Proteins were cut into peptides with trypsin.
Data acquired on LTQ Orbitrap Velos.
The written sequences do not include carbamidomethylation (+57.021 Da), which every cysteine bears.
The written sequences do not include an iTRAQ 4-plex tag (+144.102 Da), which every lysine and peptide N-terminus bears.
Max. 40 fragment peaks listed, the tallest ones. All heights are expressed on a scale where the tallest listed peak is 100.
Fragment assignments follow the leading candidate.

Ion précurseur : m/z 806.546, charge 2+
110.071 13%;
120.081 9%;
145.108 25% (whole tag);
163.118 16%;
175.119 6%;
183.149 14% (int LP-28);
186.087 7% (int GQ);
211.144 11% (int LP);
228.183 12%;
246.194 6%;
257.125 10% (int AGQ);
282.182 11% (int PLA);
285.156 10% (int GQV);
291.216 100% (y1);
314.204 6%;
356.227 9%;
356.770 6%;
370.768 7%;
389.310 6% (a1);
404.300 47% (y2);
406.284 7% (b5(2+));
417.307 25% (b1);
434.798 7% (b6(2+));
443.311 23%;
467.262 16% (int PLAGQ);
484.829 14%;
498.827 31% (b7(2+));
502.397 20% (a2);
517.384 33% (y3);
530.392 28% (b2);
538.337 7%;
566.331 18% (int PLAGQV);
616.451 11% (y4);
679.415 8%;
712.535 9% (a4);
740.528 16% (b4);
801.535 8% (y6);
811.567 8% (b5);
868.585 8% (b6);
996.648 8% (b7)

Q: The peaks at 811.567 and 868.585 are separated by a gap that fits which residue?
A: It works out to 57.018, which fits glycine (G) (residue mass 57.021).

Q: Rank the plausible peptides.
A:
#1 KLPLAGQVLLK, probability 99%

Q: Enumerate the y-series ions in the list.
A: y1, y2, y3, y4 and y6.